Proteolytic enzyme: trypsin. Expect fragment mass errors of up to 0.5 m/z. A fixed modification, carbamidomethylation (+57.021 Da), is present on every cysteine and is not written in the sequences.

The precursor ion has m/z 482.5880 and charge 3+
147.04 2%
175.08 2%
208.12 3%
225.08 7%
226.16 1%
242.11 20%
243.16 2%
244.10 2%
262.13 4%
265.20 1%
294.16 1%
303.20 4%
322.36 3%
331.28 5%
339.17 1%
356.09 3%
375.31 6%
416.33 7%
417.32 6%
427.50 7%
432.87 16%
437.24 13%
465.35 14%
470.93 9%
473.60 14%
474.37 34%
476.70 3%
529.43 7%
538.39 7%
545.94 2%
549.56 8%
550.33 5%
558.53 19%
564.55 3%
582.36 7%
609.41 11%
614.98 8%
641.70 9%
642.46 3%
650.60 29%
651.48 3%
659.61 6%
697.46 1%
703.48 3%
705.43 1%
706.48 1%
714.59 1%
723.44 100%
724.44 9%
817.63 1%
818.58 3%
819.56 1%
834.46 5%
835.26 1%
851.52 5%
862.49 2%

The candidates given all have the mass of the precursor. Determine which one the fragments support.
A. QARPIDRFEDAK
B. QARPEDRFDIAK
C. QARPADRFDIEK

B.

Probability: 99%
Ions assigned: 650.60 = b11²⁺ or y11-H2O²⁺; 558.53 = b9²⁺; 432.87 = y7²⁺; 641.70 = b11-H2O²⁺ or b11-NH3²⁺; 582.36 = b5; 427.50 = b7²⁺; 375.31 = y6²⁺; 659.61 = y11²⁺; 331.28 = y3; 476.70 = precursor-H2O³⁺; 356.09 = b3; 545.94 = y9²⁺